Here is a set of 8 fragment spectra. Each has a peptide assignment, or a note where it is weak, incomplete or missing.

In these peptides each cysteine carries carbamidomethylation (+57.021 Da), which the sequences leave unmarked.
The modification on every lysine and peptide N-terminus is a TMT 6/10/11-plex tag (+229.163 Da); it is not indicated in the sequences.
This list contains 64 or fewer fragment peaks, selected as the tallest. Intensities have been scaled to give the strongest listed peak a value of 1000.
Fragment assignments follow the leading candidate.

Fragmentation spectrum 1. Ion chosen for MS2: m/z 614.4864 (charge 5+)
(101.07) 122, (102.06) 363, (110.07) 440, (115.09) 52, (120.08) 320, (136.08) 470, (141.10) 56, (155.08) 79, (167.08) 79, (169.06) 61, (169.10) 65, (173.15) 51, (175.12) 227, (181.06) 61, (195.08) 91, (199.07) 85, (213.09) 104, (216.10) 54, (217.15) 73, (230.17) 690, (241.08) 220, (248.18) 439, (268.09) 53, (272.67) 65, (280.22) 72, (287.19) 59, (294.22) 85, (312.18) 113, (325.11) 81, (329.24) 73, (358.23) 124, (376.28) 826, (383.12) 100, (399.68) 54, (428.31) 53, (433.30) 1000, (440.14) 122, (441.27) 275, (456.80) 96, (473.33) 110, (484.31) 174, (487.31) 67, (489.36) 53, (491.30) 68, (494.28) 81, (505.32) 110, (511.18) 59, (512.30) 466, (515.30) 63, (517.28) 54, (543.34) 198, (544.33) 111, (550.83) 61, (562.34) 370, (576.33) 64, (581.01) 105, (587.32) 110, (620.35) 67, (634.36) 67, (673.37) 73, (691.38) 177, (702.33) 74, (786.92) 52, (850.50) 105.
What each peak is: none made
Ranking: no reliable match
Neutral mass: 3067.396 Da

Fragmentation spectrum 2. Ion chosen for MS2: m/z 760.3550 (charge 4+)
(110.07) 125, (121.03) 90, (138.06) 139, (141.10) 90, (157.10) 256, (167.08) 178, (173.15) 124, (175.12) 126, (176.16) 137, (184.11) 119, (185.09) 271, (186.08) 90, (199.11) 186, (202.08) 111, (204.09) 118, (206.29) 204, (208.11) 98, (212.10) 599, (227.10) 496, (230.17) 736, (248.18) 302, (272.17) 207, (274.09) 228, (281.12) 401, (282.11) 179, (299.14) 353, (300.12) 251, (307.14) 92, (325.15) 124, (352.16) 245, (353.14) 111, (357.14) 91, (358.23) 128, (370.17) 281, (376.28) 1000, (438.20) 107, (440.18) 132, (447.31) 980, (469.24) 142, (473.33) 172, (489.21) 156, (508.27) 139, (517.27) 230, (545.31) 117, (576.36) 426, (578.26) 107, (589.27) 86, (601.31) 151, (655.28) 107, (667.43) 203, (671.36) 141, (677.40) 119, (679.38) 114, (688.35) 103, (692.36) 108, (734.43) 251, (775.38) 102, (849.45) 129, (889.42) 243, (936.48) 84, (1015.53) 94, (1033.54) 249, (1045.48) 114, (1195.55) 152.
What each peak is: 376.28 y1+ +K; 447.31 y2+ +A; 576.36 y3+ +E; 677.40 y4+ +T; 734.43 y5+ +G; 849.45 y6+ +D; 936.48 y7+ +S; 1033.54 y8+ +P; 517.27 y8++; 358.23 b1+ +Q; 601.31 b3+ +EN; 688.35 b4+ +S; 775.38 b5+ +S; 889.42 b6+ +N; 1015.53 y8-H2O+; 508.27 y8-H2O++; 1045.48 b8-H3PO4+; 281.12 int(PNS-H2O); 282.11 int(PSD-H2O); 299.14 int(PNS); 300.12 int(PSD); 357.14 int(PSDG); 370.17 int(PNSA); 438.20 int(PEPN); 469.24 int(PNSAV); 230.17 tag ion
Ranking: {"QENSSNSS[+79.9663]PAPEPNSAVPSDGTEAK": 0.60, "QENSSNS[+79.9663]SPAPEPNSAVPSDGTEAK": 0.30, "QENSSNSSPAPEPNS[+79.9663]AVPSDGTEAK": 0.05}
Neutral mass: 3037.391 Da

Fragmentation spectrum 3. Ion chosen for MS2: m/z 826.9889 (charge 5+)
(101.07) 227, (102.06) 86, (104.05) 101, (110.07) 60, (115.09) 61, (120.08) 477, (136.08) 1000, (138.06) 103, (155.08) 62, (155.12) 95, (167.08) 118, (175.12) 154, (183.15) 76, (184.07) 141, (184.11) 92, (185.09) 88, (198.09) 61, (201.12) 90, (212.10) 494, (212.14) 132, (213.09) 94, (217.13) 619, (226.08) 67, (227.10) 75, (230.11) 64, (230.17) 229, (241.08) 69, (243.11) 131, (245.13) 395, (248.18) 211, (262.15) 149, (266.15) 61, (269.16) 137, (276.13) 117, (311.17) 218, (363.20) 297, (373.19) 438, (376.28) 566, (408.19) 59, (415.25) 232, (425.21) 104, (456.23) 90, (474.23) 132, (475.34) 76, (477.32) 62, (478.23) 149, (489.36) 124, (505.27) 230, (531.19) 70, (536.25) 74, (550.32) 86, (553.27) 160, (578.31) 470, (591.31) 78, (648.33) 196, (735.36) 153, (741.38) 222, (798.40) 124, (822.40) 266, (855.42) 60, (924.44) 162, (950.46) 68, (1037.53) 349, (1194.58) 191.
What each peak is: none made
Ranking: no peptide assigned
Neutral mass: 4129.908 Da

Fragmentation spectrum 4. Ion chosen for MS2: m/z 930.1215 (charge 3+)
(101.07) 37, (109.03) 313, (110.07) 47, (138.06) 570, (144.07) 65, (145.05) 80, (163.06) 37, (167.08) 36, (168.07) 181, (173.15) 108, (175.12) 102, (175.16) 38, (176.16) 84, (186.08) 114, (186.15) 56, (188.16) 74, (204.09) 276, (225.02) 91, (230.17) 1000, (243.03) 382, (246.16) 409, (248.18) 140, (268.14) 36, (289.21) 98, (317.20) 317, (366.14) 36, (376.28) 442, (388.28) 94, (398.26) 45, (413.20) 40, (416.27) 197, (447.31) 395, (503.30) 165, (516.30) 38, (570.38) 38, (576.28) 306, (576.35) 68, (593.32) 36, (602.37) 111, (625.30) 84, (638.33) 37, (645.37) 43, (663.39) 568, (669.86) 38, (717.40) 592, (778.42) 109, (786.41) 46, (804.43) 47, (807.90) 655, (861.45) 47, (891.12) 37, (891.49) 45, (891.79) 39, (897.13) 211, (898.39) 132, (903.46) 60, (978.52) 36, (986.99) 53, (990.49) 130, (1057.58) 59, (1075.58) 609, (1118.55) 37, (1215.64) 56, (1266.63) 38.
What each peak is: 376.28 y1+ +K; 447.31 y2+ +A; 576.35 y3+ +E; 663.39 y4+ +S; 778.42 y5+ +D; 891.49 y6+ +L; 1075.58 y8+ +PS; 317.20 b1+ +S; 416.27 b2+ +V; 503.30 b3+ +S; 602.37 b4+ +V; 717.40 b5+ +D; 804.43 b6+ +S; 861.45 b7+ +G; 990.49 b8+ +E; 1118.55 b9+ +Q; 645.37 y4-H2O+; 1057.58 y8-H2O+; 1215.64 y10-H3PO4+; 986.99 y17-H3PO4++; 398.26 b2-H2O+; 786.41 b6-H2O+; 807.90 b14-H3PO4++; 289.21 a1+; 388.28 a2+; 897.13 parent-H3PO4+++; 413.20 int(PSLD); 101.07 immonium Q; 230.17 tag ion
Ranking: {"SVSVDSGEQREAGT[+79.9663]PSLDSEAK with an M+1 precursor": 0.99}
PTMs: phosphorylation on T14; Formula: C106[13C]8H190N29[15N]2O47P; Calculated monoisotopic mass: 2786.3377 Da; Neutral mass: 2787.343 Da (M+1 peak); Stretches of unproven order: R10-T14, P15-S16

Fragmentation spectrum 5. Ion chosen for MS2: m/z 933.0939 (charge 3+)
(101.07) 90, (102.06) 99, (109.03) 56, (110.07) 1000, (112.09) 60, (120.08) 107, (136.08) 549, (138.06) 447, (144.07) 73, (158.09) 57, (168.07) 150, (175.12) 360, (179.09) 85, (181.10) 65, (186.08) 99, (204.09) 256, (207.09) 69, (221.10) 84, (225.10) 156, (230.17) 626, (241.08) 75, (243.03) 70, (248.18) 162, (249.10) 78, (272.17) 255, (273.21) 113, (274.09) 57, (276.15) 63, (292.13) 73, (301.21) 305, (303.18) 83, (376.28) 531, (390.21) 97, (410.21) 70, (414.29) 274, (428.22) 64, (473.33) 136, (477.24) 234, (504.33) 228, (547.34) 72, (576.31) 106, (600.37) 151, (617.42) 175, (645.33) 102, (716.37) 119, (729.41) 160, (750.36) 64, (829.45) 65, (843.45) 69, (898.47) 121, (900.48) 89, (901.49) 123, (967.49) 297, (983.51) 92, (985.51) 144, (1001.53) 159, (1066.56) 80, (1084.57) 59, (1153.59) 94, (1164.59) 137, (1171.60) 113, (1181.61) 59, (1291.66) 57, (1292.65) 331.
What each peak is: none made
Ranking: unknown
Neutral mass: 2796.260 Da

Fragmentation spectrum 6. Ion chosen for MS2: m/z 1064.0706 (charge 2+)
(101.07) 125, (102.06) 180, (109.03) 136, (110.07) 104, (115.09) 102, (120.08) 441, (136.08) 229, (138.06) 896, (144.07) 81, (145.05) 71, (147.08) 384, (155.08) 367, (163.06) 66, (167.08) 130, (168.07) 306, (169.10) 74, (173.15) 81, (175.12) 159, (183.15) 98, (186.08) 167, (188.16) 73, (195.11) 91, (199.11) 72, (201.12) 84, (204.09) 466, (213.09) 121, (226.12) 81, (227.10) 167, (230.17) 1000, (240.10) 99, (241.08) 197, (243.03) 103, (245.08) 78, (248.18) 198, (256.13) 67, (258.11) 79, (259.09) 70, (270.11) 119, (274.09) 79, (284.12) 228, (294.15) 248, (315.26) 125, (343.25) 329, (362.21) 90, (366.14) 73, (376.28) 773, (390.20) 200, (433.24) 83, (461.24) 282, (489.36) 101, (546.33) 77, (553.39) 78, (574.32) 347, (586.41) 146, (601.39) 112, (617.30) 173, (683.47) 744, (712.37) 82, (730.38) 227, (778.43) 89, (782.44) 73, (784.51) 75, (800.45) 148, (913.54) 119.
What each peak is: 376.28 y1+ +K; 489.36 y2+ +I; 586.41 y3+ +P; 683.47 y4+ +P; 784.51 y5+ +T; 390.20 b1+ +C; 461.24 b2+ +A; 574.32 b3+ +L; 730.38 b5-H3PO4+; 362.21 a1+; 433.24 a2+; 546.33 a3+; 120.08 immonium F; 230.17 tag ion
Ranking: {"CALSS[+79.9663]PSLAFTPPIK": 0.65, "CALS[+79.9663]SPSLAFTPPIK": 0.30}
Neutral mass: 2126.127 Da

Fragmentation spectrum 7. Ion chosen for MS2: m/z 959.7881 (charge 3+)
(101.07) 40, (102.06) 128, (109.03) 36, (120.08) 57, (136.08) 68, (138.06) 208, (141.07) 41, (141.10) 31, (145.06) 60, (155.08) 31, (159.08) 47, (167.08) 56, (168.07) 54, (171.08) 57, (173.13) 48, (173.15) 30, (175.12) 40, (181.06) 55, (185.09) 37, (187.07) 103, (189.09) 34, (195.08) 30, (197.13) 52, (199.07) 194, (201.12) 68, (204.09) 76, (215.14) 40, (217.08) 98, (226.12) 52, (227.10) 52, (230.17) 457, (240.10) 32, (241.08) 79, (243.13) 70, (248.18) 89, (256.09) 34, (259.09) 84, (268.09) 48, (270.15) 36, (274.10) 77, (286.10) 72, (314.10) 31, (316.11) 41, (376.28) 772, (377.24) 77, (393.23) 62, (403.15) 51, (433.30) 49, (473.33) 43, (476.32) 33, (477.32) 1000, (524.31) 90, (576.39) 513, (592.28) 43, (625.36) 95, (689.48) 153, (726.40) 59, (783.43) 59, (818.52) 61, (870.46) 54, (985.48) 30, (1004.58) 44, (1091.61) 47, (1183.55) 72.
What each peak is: none made
Ranking: no peptide assigned
Neutral mass: 2876.342 Da

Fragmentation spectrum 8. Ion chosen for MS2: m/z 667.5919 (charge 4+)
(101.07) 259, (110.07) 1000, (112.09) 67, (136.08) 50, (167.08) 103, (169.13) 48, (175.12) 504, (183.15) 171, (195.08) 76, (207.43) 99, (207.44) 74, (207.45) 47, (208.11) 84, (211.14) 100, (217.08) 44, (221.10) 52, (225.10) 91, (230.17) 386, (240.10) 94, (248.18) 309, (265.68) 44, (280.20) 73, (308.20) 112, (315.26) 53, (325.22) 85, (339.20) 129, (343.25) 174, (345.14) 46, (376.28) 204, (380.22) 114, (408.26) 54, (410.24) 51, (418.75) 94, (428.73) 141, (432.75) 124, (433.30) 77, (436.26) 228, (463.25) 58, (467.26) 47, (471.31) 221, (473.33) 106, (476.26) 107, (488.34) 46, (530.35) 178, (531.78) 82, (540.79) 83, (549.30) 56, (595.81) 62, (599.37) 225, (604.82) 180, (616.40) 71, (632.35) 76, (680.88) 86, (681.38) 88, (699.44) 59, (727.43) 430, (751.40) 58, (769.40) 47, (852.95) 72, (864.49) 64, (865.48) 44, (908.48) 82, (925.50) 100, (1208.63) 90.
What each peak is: 175.12 y1+ +R; 380.22 y6++; 343.25 b1+ +L; 471.31 b2+ +Q; 599.37 b3+ +Q; 727.43 b4+ +Q; 864.49 b5+ +H; 432.75 b5++; 476.26 b6++ +S; 540.79 b7++ +E; 1208.63 b8+ +Q; 604.82 b8++; 925.50 y8-H3PO4+; 463.25 y8-H3PO4++; 632.35 y11-H3PO4++; 680.88 y12-H3PO4++; 852.95 y15-H3PO4++; 467.26 b6-H2O++; 531.78 b7-H2O++; 595.81 b8-H2O++; 315.26 a1+; 699.44 a4+; 183.15 int(PL-CO); 211.14 int(PL); 217.08 int(SE); 225.10 int(HS); 308.20 int(PPL); 339.20 int(PLQ); 345.14 int(SEQ); 436.26 int(QPPL); 101.07 immonium Q; 110.07 immonium H; 112.09 immonium R-NH3; 230.17 tag ion; 681.38 y12-H3PO4++ iso1; 865.48 b5+ iso1
Ranking: {"LQQQHSEQPPLQPS[+79.9663]PVMTRR with an M+1 precursor": 0.95}
PTMs: phosphorylation on S14; Formula: C108[13C]4H186N34[15N]O36PS; Calculated monoisotopic mass: 2665.3363 Da; Neutral mass: 2666.338 Da (M+1 peak); Stretches of unproven order: P9-S14, P15-R19

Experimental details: The sample analysed here came from Homo sapiens. Instrument: Q Exactive.